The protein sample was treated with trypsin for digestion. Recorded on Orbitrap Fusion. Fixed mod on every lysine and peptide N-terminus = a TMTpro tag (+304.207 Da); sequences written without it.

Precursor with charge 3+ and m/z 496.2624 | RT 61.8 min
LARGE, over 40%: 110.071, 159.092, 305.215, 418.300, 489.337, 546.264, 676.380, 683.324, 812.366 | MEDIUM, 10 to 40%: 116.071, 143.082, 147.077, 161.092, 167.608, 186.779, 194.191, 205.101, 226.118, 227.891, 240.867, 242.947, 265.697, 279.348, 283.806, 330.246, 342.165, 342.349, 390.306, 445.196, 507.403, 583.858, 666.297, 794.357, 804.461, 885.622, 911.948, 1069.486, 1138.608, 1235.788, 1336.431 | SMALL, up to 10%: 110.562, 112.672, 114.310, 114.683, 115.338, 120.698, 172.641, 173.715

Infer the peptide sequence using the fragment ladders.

The precursor at m/z 496.2624, charge 3+, has a neutral mass of 1485.765 Da.

y ladder, read from the C-terminal end, beginning with water plus a proton (19.018):
y1 147.077: +128.059 = Q
y ion 546.264: +399.187 = a gap of unknown composition
y ion 683.324: +137.060 = H
y ion 812.366: +129.042 = E
y ion 1069.486: +257.120 = a mass that would fit A + W, or E + Q
Remaining mass between the last y ion and MH+: 417.29 = L/I with the terminal +304.21

b ions in order from the N-terminus, measured from a proton (1.007):
b1 418.300: +417.293 = L/I with the terminal +304.21
b2 489.337: +71.037 = A
b4 804.461: +315.124 = a mass that would fit E + W

The complement of y 812.366 lies 186.08 from b 489.337: W

Reading, N- to C-terminus: LAWEH(399.187 Da)Q (unresolved stretches are given as masses). Leu and Ile weigh the same, so both are written L.

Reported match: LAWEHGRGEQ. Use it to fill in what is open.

399.187 Da is GRGE, whose residues add up to 399.187.
Whole peptide: calculated 1485.765 Da, measured 1485.765.

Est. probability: 99%
Fragment assignments:
- H immonium, 110.071
- y1, 147.077
- W immonium, 159.092
- tag ion, 305.215
- y6^2+, 342.165
- a1, 390.306
- b1, 418.300
- b2, 489.337
- y5, 546.264
- y6-17, 666.297
- y6, 683.324
- y7-18, 794.357
- b4, 804.461
- y7, 812.366
- y9, 1069.486